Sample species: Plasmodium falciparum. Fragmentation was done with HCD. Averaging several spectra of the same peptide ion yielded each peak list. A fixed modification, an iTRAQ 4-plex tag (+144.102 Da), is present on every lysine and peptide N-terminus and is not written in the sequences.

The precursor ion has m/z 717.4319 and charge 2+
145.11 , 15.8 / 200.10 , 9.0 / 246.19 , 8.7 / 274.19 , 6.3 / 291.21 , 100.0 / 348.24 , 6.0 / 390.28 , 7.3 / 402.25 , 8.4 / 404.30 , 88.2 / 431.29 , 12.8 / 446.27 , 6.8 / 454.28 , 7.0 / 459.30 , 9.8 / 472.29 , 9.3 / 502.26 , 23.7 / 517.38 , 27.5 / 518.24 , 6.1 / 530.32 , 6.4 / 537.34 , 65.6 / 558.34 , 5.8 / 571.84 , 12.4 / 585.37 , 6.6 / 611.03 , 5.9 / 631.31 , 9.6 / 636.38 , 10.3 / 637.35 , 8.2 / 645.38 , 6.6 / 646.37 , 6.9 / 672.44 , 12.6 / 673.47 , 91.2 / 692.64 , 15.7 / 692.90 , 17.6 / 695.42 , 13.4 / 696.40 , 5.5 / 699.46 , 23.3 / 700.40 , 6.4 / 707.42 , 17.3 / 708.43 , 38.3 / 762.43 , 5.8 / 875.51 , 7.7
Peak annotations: [(274.19, "y2+"), (446.27, "y4+"), (672.44, "y6+"), (537.34, "y8++"), (762.43, "b4+"), (875.51, "b5+"), (530.32, "b7++"), (571.84, "b8-H2O++"), (708.43, "p-H2O++"), (145.11, "cleaved tag")]
Putative peptide: TDKELIATVR
Probability correct: 99%
Other possibilities: n/a
PTMs: only the fixed ones
Formula: C57[13C]6H112N16[15N]2O19
Share of listed intensity explained: 24%
Bond coverage: 6 of 9